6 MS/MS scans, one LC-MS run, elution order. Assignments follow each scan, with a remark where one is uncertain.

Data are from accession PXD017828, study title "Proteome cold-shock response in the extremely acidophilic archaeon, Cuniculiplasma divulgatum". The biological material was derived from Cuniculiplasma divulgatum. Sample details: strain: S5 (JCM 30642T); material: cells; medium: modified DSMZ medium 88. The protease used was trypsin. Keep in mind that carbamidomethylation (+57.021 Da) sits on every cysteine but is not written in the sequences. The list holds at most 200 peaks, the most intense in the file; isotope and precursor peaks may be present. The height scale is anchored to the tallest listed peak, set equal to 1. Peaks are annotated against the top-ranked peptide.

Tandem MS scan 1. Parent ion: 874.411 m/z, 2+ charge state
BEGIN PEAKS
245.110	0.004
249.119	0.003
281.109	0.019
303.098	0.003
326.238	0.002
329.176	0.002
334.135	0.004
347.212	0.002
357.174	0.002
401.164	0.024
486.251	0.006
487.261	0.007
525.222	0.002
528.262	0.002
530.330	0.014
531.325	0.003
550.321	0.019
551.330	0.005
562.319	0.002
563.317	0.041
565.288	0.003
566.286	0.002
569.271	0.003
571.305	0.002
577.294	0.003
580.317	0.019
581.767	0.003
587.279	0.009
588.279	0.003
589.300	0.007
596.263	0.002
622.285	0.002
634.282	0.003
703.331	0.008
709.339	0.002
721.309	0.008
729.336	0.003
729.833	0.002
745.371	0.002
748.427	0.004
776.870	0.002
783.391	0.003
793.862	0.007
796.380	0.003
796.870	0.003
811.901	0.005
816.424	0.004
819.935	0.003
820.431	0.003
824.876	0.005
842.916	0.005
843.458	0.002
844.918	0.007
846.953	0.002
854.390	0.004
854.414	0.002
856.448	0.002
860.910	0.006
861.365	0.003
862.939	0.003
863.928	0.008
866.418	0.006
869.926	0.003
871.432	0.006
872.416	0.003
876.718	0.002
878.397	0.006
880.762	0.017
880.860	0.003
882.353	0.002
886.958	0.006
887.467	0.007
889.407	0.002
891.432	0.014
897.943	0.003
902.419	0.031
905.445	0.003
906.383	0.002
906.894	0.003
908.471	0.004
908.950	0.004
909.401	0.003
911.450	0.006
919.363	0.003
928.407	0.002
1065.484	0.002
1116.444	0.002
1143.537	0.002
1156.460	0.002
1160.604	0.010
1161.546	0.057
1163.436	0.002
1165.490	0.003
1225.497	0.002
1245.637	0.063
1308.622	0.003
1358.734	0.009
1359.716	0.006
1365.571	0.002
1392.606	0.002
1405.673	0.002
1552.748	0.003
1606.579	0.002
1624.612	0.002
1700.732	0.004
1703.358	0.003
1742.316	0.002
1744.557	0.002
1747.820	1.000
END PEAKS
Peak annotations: 634.282 = y6; 721.309 = y7; 1161.546 = y11; 1308.622 = y12; 1405.673 = y13; 703.331 = y13++; 796.380 = y15++; 824.876 = y16++; 587.279 = b6; 1143.537 = y11-H2O; 569.271 = b6-H2O; 1747.820 = prec; 588.279 = b6 isotope
Assignment: VGEGPFPTELSGTDADR (60%); or something unlisted (40%)

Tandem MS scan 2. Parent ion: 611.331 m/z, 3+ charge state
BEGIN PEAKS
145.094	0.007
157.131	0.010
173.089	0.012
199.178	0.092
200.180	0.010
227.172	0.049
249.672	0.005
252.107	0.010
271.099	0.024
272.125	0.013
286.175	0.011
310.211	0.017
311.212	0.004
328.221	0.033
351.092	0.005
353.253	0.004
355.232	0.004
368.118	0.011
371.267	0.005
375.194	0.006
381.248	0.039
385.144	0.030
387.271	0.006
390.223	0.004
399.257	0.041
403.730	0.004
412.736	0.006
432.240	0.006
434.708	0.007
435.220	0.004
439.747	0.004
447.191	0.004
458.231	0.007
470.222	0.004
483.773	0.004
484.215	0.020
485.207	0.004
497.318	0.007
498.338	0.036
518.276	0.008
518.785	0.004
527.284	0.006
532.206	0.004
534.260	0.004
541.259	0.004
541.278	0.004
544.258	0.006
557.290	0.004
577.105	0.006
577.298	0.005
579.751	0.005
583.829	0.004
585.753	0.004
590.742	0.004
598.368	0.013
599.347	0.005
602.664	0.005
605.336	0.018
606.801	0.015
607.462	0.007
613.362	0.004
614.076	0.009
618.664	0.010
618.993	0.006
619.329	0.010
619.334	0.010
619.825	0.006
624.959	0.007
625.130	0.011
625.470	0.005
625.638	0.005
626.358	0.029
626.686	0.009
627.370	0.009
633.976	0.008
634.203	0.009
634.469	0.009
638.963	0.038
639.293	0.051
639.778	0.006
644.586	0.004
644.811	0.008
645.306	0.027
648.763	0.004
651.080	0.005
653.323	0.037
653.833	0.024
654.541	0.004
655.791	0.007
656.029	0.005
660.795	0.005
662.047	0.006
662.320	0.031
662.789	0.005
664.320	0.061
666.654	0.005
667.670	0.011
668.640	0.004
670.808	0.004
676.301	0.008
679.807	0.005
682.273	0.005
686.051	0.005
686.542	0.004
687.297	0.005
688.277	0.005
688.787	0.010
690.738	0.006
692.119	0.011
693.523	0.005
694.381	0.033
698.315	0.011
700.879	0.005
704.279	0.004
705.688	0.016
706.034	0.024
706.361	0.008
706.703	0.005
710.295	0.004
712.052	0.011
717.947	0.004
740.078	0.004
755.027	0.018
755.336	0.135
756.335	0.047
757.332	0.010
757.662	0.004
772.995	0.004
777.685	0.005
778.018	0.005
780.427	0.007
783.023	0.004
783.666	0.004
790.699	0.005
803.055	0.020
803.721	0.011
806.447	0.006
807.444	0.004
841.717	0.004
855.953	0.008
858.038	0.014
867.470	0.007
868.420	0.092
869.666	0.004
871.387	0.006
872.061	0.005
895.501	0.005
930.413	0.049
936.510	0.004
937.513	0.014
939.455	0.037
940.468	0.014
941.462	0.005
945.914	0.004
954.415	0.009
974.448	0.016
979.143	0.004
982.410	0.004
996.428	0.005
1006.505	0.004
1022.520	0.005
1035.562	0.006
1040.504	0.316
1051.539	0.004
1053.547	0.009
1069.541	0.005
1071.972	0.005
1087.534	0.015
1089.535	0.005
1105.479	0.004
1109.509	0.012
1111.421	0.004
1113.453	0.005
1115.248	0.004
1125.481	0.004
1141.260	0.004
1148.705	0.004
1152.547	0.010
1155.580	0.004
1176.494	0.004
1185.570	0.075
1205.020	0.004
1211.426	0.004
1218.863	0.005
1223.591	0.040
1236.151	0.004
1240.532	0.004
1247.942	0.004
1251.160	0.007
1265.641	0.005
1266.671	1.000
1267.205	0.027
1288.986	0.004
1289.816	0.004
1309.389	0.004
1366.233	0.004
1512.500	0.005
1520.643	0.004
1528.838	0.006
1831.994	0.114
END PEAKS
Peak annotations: 432.240 = y4; 390.223 = y7++; 937.513 = y9; 497.318 = b4; 626.358 = b5; 412.736 = b7++; 895.501 = b8; 483.773 = b9++; 527.284 = b10++; 583.829 = b11++; 700.879 = b13++; 577.298 = y5-H2O; 806.447 = b7-H2O; 403.730 = b7-H2O++; 439.747 = b8-NH3++; 1035.562 = b10-H2O; 518.276 = b10-H2O++; 518.785 = b10-NH3++; 598.368 = a5; 605.336 = prec-H2O+++; 1831.994 = prec; 807.444 = b7-H2O isotope
Assignment: RIINEPTAASLAYGIDK (60%); or something unlisted (40%)

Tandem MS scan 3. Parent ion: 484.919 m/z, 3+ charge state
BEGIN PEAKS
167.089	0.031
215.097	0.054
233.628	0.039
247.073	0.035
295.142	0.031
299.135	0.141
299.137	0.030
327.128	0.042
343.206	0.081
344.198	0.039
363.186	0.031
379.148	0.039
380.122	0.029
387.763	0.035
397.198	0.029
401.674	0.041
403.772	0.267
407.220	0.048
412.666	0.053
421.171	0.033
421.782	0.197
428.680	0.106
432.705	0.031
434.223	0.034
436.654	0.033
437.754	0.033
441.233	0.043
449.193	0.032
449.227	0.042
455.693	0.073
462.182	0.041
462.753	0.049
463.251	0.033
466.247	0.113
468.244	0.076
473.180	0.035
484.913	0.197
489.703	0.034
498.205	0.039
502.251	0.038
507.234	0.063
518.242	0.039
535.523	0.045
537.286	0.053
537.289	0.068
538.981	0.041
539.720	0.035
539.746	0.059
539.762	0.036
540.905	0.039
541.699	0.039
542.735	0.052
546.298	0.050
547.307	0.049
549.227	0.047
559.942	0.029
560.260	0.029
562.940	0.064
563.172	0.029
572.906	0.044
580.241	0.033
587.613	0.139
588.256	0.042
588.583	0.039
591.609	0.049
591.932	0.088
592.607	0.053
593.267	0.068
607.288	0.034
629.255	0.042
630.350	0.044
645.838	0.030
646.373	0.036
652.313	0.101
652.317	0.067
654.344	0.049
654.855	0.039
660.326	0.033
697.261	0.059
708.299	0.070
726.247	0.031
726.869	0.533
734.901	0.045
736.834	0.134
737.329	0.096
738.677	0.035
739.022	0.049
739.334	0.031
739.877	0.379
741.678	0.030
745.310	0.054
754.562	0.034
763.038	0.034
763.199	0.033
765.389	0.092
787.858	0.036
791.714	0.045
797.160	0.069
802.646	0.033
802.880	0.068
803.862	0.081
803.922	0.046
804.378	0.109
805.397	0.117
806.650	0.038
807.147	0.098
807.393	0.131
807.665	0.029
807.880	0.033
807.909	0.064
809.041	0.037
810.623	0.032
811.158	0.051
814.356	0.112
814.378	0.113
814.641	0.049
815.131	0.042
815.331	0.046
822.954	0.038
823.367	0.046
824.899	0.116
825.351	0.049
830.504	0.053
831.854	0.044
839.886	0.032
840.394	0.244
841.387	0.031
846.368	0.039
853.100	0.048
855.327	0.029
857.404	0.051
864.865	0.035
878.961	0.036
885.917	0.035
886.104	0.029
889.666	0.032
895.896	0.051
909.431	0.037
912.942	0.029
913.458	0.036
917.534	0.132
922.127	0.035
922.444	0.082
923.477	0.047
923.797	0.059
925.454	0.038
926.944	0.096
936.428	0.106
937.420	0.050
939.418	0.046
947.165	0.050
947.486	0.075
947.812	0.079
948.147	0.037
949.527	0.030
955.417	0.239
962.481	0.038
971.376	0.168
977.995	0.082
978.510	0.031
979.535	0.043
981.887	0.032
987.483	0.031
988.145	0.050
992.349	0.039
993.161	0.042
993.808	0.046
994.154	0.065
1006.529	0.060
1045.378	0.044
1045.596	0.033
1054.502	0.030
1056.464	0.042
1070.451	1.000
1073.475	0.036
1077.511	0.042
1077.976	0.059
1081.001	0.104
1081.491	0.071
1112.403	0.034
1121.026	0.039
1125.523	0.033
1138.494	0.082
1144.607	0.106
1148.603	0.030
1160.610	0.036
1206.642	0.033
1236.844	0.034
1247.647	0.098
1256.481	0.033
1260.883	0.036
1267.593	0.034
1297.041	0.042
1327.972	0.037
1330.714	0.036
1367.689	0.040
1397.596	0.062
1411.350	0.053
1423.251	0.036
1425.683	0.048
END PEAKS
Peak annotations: 466.247 = y4; 233.628 = y4++; 537.289 = y5; 652.317 = y6; 765.389 = y7; 979.535 = y9; 327.128 = b2; 987.483 = b8; 449.227 = y4-NH3; 299.135 = a2; 484.913 = prec+++
Assignment: YYFTIIDAPGHR (90%)

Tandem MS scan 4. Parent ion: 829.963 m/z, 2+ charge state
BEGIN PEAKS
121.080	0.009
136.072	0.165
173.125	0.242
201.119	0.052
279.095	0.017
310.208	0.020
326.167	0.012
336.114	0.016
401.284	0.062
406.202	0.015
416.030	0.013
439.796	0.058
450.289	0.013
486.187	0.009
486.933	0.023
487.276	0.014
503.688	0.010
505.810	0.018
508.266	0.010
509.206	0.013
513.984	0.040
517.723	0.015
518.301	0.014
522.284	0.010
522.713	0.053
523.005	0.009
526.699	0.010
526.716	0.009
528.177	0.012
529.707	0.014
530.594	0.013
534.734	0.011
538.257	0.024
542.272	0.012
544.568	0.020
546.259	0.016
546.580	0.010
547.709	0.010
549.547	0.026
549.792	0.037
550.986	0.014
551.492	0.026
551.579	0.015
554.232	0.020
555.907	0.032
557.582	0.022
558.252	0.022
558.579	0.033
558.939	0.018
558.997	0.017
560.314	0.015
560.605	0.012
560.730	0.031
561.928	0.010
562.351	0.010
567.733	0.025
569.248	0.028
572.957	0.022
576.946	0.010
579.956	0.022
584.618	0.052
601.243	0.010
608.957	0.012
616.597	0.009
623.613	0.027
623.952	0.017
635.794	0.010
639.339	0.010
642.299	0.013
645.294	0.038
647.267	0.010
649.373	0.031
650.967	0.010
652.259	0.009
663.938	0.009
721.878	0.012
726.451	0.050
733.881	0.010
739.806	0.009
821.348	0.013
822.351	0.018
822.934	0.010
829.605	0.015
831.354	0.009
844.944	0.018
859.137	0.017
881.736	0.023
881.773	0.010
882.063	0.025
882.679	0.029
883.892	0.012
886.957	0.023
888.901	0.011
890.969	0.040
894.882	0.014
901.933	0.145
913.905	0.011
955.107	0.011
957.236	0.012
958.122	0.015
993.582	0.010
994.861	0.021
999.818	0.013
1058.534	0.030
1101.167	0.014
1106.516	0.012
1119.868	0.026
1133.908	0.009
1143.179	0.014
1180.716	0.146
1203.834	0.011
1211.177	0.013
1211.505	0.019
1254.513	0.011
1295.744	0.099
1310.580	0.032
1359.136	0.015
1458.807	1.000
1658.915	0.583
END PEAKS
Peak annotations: 401.284 = y3; 726.451 = y6; 505.810 = y8++; 562.351 = y9++; 1180.716 = y10; 1295.744 = y11; 1458.807 = y12; 993.582 = y8-NH3; 1658.915 = prec
Assignment: SIYDGIQRPLDIIR (99%)

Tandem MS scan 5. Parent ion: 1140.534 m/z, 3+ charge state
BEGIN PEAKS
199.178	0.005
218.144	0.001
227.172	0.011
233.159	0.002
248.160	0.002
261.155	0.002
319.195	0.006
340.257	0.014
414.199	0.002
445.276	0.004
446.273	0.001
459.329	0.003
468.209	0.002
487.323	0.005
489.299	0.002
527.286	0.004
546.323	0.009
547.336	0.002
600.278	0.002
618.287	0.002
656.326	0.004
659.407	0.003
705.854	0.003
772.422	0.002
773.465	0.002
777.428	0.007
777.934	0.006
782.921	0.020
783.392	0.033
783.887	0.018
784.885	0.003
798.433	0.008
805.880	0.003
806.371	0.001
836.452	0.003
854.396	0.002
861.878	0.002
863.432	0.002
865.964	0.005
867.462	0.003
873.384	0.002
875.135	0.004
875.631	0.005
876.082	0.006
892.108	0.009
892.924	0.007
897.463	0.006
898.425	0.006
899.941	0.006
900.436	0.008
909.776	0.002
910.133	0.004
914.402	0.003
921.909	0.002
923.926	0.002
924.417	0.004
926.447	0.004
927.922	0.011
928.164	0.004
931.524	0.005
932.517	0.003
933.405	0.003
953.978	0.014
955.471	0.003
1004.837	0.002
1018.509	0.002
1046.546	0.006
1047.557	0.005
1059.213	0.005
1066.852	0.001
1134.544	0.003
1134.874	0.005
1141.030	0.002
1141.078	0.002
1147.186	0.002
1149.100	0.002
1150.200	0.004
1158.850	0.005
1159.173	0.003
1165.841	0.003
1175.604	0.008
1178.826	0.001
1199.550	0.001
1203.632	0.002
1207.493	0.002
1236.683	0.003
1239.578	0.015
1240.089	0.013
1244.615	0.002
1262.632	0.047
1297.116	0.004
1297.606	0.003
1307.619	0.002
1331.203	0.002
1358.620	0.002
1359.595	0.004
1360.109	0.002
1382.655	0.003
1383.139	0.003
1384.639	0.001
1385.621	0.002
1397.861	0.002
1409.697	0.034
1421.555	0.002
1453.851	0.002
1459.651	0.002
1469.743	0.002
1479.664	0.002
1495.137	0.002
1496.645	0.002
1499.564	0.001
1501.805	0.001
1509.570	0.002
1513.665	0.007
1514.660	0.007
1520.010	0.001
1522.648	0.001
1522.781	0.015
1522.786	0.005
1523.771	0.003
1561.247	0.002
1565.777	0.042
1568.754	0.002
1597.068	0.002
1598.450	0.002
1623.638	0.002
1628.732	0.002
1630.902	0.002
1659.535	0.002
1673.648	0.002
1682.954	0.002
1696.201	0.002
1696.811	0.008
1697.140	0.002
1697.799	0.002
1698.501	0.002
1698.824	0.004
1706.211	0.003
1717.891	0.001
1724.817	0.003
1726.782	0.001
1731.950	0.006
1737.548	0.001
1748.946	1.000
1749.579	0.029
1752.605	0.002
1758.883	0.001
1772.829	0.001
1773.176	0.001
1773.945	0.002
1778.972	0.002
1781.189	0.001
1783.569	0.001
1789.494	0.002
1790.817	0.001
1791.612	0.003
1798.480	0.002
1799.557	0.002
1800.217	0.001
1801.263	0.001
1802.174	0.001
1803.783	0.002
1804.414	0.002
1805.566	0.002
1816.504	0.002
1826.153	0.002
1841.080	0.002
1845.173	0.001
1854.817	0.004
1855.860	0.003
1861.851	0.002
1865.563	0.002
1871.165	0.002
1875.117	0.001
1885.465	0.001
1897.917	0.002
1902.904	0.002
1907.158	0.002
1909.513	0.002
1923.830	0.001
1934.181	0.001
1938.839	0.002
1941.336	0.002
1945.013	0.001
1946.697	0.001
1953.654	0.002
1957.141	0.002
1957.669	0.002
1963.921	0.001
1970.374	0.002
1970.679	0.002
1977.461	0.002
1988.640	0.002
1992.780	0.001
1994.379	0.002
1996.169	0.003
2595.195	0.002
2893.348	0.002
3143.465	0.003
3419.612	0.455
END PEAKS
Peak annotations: 445.276 = y4; 1565.777 = y14; 783.392 = y14++; 1696.811 = y15; 953.978 = y17++; 1239.578 = y22++; 1382.655 = y25++; 2893.348 = y26; 1561.247 = y28++; 414.199 = b4; 527.286 = b5; 656.326 = b6; 1199.550 = b11; 1385.621 = b13; 1513.665 = b14; 1854.817 = b17; 1496.645 = b14-NH3; 1134.544 = prec-H2O+++; 3419.612 = prec; 783.887 = y14++ isotope; 1134.874 = prec-H2O+++ isotope; 1240.089 = y22++ isotope; 1514.660 = b14 isotope
Assignment: NIADIEATNPCGEQPLMPYESCNLGSINLAK (60%); or something unlisted (40%)

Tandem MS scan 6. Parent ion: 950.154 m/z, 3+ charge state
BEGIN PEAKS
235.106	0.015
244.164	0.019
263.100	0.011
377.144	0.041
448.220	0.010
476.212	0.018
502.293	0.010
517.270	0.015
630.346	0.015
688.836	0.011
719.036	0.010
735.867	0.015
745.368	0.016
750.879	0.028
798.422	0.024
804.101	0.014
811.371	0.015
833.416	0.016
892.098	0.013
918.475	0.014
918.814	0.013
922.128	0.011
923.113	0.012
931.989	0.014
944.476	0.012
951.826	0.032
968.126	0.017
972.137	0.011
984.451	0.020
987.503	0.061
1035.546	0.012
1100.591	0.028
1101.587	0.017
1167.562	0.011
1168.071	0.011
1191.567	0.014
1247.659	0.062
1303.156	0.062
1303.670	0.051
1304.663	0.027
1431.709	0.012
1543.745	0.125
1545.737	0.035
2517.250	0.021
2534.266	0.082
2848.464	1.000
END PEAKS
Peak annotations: 244.164 = y2; 630.346 = y6; 987.503 = y9; 1100.591 = y10; 1247.659 = y11; 1191.567 = b10; 1167.562 = b20++; 2534.266 = b22; 1303.156 = b23++; 735.867 = b13-H2O++; 2517.250 = b22-NH3; 944.476 = prec-NH3+++; 2848.464 = prec; 1101.587 = y10 isotope; 1168.071 = b20++ isotope
Assignment: EIFTNAEEKEPSIIFIDEIDSIAPK (90%)